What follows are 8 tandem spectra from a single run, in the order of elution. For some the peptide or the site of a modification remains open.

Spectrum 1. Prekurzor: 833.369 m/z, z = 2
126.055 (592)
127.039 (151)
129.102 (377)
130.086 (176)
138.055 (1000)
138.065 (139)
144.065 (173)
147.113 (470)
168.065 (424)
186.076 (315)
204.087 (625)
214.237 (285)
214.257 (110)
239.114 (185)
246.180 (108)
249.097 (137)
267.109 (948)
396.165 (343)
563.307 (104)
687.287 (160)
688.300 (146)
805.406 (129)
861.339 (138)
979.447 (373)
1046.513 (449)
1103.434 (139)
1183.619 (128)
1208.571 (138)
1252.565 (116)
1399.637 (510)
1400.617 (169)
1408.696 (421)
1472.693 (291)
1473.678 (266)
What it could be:
1. HEFC(+57.02)LC(+71.04)GGQSETVK - good
Peaks accounted for: y1 147.11, y2 246.18, y5 563.31, y8 805.41, y9 979.45, y11 1252.57, y12 1399.64, b2 267.11, b5 687.29, b6 861.34, b9 1103.43, y1-H2O 129.10, y1-NH3 130.09, b2-H2O 249.10, b3-H2O 396.17, a2 239.11

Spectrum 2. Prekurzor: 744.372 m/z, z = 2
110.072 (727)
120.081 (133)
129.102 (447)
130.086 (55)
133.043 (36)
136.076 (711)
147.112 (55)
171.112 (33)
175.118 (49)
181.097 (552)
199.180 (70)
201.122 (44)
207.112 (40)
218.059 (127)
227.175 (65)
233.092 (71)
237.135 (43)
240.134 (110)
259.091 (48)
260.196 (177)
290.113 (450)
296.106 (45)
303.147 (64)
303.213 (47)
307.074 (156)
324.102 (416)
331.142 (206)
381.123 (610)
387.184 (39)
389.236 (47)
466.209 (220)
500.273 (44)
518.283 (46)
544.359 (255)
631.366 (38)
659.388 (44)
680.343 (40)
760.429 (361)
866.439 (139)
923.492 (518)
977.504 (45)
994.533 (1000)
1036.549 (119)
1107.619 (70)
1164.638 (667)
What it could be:
1. YC(+57.02)GIAYTDQVR(+14.02)K - tentative
2. YC(+57.02)GIAYTD(+14.02)QVRK - speculative
Peaks accounted for (best match): y1 147.11, y4 544.36, y5 659.39, y6 760.43, y7 923.49, y8 994.53, y9 1107.62, y10 1164.64, b2 324.10, b3 381.12, y1-H2O 129.10, y1-NH3 130.09, y8-NH3 977.50, a2 296.11, int. GI 171.11, int. C(+57.02)G 218.06, int. C(+57.02)GI 331.14, C(cam) immonium 133.04, Y immonium 136.08

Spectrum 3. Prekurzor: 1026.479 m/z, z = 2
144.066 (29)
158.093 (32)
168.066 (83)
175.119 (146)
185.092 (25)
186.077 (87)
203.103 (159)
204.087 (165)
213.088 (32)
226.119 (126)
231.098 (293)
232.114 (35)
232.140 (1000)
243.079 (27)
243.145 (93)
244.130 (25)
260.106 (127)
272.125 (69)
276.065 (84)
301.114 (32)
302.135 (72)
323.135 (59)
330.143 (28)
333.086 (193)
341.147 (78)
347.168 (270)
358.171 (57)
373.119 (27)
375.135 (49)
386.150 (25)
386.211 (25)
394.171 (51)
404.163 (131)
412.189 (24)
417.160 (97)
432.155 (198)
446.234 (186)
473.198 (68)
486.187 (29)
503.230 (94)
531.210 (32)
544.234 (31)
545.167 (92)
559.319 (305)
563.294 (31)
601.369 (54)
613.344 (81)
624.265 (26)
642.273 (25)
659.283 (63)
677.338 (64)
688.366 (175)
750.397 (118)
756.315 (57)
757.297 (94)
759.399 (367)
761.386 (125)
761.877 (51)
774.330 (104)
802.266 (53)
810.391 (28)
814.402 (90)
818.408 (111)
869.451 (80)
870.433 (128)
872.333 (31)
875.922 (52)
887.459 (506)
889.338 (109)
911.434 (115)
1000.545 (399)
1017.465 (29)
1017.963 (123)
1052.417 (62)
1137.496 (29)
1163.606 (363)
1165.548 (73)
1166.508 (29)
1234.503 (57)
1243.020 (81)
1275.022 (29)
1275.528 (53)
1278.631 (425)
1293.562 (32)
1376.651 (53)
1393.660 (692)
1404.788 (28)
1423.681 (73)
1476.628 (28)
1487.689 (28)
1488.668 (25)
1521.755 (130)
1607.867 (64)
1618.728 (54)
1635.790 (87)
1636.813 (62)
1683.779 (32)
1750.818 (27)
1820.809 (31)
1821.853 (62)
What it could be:
1. TEADNKDDYIQAELVDGR - fair
Peaks accounted for: y1 175.12, y2 232.14, y3 347.17, y4 446.23, y5 559.32, y6 688.37, y7 759.40, y8 887.46, y9 1000.55, y10 1163.61, y11 1278.63, y12 1393.66, y13 1521.76, y13++ 761.39, y14 1635.79, y14++ 818.41, y15 1750.82, y15++ 875.92, y16 1821.85, y16++ 911.43, b2 231.10, b3 302.14, b4 417.16, b5 531.21, b7 774.33, b9 1052.42, b11 1293.56, b16 1820.81, y1-NH3 158.09, y3-NH3 330.14, y8-H2O 869.45, y8-NH3 870.43, y12-NH3 1376.65, b2-H2O 213.09, b6-NH3 642.27, b7-H2O 756.32, b7-NH3 757.30, b8-NH3 872.33, b13-NH3 1476.63, a2 203.10, precursor-H2O++ 1017.47, precursor-NH3++ 1017.96, int. NK 243.15, int. KD 244.13, int. VDG 272.13, int. ADN 301.11, int. DNK 358.17, int. DNKD 473.20

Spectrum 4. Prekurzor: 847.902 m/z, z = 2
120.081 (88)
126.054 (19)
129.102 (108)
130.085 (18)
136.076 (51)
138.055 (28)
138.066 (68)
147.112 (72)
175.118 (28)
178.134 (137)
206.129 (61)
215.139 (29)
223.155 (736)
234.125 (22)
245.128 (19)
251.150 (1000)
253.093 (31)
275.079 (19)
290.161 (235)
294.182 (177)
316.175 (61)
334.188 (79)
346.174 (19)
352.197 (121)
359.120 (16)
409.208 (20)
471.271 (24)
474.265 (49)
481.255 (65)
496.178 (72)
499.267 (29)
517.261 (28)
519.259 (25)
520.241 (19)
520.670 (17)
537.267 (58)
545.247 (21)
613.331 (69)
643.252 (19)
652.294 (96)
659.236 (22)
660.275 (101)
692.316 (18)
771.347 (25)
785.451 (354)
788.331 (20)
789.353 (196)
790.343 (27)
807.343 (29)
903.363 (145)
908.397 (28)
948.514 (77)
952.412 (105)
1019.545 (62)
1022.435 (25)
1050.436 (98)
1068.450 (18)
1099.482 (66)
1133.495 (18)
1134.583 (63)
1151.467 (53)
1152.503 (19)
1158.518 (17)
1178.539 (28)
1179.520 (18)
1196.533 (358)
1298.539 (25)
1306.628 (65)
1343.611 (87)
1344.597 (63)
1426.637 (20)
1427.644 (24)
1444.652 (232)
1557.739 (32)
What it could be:
1. HLTFPFYHDQDFK - fair
Peaks accounted for: y1 147.11, y2 294.18, y3 409.21, y4 537.27, y5 652.29, y6 789.35, y7 952.41, y8 1099.48, y9 1196.53, y10 1343.61, y11 1444.65, y12 1557.74, b2 251.15, b3 352.20, b4 499.27, y1-H2O 129.10, y1-NH3 130.09, y4-H2O 519.26, y4-NH3 520.24, y6-H2O 771.35, y9-H2O 1178.54, y9-NH3 1179.52, y11-H2O 1426.64, y11-NH3 1427.64, b3-H2O 334.19, b4-H2O 481.26, b11-H2O++ 692.32, a2 223.16, a4 471.27, int. LT 215.14, int. FP 245.13, int. HD 253.09, int. TFP 346.17, int. DQD 359.12, int. HDQD 496.18, int. PFYH 545.25, int. PFYHD 660.28, int. PFYHDQ 788.33, F immonium 120.08, Y immonium 136.08

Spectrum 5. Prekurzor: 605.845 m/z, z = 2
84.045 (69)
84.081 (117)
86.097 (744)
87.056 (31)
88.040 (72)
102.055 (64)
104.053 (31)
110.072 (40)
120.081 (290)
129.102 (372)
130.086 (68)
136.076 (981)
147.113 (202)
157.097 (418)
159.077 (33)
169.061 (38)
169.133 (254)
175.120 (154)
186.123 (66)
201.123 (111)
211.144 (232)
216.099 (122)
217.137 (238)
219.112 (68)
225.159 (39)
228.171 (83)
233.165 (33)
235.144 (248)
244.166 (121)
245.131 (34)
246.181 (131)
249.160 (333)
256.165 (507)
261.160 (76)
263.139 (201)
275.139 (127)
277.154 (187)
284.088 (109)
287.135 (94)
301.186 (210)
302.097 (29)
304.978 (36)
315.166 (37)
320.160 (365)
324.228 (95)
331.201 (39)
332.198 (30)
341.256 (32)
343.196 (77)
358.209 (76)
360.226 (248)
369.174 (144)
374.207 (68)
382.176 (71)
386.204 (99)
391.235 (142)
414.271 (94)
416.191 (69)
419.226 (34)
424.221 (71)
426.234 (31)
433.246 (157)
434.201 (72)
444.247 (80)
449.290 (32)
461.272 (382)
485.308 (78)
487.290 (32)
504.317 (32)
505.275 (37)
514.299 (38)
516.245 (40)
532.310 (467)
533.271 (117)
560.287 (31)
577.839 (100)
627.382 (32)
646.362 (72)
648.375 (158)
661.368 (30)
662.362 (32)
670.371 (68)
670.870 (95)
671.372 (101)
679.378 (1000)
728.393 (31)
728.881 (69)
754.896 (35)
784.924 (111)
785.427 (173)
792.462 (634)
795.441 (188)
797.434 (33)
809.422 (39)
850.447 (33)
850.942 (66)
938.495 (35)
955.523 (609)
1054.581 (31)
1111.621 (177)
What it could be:
1. VGVYLFATNVK - fair
Peaks accounted for: y1 147.11, y2 246.18, y3 360.23, y4 461.27, y7 792.46, y8 955.52, y9 1054.58, y10 1111.62, b2 157.10, b3 256.17, b4 419.23, b5 532.31, b6 679.38, y1-NH3 130.09, y3-NH3 343.20, y4-NH3 444.25, y8-NH3 938.50, b5-H2O 514.30, b6-H2O 661.37, a2 129.10, a3 228.17, a4 391.24, a5 504.32, int. TN 216.10, int. FA 219.11, int. LF-CO 233.17, int. VY-CO 235.14, int. YL-CO 249.16, int. LF 261.16, int. VY 263.14, int. YL 277.15, int. ATN 287.14, int. TNV 315.17, int. GVY 320.16, int. LFA 332.20, int. ATNV 386.20, int. YLF 424.22, int. GVYL 433.25, int. FATN 434.20, K-NH3 immonium 84.08, L/I immonium 86.10, N immonium 87.06, F immonium 120.08, Y immonium 136.08

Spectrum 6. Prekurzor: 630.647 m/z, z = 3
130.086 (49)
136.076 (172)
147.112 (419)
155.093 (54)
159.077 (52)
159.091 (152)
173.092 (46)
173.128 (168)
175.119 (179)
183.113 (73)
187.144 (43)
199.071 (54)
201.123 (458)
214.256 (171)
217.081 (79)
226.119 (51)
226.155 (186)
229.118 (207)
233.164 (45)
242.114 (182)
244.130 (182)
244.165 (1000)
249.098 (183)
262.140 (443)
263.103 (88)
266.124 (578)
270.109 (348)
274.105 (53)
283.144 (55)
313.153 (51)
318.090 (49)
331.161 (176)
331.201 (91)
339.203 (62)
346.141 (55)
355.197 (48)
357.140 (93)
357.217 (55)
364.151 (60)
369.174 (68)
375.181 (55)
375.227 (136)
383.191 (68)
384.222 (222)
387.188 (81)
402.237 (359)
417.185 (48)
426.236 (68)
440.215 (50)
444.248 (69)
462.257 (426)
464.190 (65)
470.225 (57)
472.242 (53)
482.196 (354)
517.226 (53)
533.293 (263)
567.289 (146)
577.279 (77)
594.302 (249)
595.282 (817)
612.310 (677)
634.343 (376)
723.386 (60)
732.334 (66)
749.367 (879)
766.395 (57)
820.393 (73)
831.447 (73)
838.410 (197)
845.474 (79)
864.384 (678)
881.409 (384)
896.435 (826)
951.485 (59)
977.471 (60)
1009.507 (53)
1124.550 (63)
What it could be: no confident match

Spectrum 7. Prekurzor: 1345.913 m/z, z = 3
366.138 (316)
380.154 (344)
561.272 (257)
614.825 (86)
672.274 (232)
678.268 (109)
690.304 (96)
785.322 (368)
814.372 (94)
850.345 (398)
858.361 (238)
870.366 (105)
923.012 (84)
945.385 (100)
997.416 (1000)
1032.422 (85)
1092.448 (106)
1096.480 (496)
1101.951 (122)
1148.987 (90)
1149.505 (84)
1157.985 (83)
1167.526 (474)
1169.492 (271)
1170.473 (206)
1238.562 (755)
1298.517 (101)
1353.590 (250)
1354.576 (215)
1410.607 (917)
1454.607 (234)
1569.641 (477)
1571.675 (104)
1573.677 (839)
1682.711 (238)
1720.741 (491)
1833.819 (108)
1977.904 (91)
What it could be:
1. SFGQDHWSSHEGVDIGTGC(+57.02)GSLFYGDAAVFC(+57.02)ENTGNR selected as M+1 - firm
Peaks accounted for: y5 561.27, y6 690.30, y7 850.35, y8 997.42, y9 1096.48, y10 1167.53, y11 1238.56, y12 1353.59, y13 1410.61, y14 1573.68, y15 1720.74, y16 1833.82, y18 1977.90, b6 672.27, b7 858.36, b8 945.39, b9 1032.42, b10 1169.49, b11 1298.52, b12++ 678.27, b13 1454.61, b14 1569.64, b14++ 785.32, b15 1682.71, b16++ 870.37, b22++ 1157.99, y10-H2O 1149.51, b21-H2O++ 1092.45, b22-H2O++ 1148.99

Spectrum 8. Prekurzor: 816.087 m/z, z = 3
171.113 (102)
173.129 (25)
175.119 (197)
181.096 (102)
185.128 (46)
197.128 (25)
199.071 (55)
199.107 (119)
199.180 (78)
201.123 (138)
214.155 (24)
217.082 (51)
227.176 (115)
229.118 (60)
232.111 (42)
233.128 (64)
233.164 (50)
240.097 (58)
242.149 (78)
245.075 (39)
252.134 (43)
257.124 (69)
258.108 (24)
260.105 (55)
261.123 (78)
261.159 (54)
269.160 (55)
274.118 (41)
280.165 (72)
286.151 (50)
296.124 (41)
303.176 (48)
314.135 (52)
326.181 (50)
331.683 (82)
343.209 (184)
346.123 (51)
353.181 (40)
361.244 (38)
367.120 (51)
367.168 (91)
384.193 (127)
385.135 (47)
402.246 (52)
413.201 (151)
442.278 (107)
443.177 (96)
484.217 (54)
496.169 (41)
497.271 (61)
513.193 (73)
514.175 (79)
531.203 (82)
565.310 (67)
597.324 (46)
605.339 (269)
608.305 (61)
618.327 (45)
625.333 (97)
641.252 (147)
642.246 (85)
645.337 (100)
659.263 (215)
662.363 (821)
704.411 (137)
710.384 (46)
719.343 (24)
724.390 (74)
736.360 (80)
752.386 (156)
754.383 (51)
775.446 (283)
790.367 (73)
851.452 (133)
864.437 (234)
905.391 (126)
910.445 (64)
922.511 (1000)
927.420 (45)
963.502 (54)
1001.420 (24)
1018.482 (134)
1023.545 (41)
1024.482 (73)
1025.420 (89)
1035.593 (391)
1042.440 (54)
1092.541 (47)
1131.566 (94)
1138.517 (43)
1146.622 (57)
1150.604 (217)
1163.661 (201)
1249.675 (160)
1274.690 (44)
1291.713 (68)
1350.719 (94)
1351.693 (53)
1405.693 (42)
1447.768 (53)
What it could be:
1. QGSEEQPK(+43.01)DLQQIFLPYVQR - good
Peaks accounted for: y1 175.12, y2 303.18, y3 402.25, y4 565.31, y5 662.36, y5++ 331.68, y6 775.45, y7 922.51, y8 1035.59, y9 1163.66, y10 1291.71, b5 531.20, b6 659.26, b8 927.42, b9 1042.44, y2-NH3 286.15, y5-NH3 645.34, y9-NH3 1146.62, y10-NH3 1274.69, y19-H2O++ 1150.60, b4-NH3 385.14, b5-H2O 513.19, b5-NH3 514.18, b6-H2O 641.25, b6-NH3 642.25, b9-NH3 1025.42, b10-NH3 1138.52, int. SE-H2O 199.07, int. DL-CO 201.12, int. LQ-CO 214.16, int. SE 217.08, int. DL 229.12, int. PY-CO 233.13, int. IF-CO 233.16, int. EQ-H2O 240.10, int. LQ 242.15, int. QQ 257.12, int. EQ 258.11, int. PY 261.12, int. IF 261.16, int. PK(+43.01) 269.16, int. SEE 346.12, int. PK(+43.01)DL 497.27, int. PK(+43.01)DLQ 625.33

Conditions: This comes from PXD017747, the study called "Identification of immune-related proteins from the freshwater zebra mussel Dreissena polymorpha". Source organism: Dreissena polymorpha. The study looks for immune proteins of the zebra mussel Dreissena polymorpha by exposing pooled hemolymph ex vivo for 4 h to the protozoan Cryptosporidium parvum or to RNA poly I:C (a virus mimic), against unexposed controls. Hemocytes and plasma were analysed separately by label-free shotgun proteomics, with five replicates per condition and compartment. Enzyme: trypsin. Instrument | Q Exactive HF.